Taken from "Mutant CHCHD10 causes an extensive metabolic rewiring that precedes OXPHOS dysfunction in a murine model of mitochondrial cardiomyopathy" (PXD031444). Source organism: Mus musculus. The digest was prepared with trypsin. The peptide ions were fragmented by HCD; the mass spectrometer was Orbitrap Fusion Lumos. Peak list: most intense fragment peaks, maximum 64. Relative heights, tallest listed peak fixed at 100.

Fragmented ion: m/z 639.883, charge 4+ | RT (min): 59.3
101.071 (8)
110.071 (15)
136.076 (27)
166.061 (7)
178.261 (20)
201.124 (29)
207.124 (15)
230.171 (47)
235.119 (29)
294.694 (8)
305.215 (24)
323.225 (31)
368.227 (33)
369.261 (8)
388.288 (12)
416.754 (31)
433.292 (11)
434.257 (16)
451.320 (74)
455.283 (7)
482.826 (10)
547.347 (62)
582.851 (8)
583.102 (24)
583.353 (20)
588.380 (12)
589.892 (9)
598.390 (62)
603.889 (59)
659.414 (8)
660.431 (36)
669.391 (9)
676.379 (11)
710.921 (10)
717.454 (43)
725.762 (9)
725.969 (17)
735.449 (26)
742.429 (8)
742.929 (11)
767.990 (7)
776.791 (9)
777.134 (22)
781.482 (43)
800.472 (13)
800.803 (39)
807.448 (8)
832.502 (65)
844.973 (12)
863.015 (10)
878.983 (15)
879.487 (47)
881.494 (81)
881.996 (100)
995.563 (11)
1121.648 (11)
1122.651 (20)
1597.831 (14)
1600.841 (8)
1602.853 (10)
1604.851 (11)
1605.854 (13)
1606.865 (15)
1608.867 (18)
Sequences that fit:
1. [TMTpro]-K[TMTpro]QVEILNQYPHFK[TMTpro] - firm, 99%
Elemental formula: C101[13C]21H193N23[15N]6O29 | Calculated monoisotopic mass: 2555.5046 Da | Backbone bonds with an ion: 12 of 12 | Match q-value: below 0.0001 | Protein match: Epoxide hydrolase 1 (Ephx1, Q9D379) | Protein positions: 105-117 | Taxon: Mus musculus | Order not shown by the fragments: none
Ion assignments:
451.320 y1
598.390 y2
735.449 y3
368.227 y3²⁺
832.502 y4
416.754 y4²⁺
995.563 y5
369.261 b1²⁺
433.292 b2²⁺
482.826 b3²⁺
547.347 b4²⁺
603.889 b5²⁺
660.431 b6²⁺
717.454 b7²⁺
781.482 b8²⁺
863.015 b9²⁺
207.124 internal-PH-CO
235.119 internal-PH
101.071 imm Q
110.071 imm H
136.076 imm Y
305.215 tag ion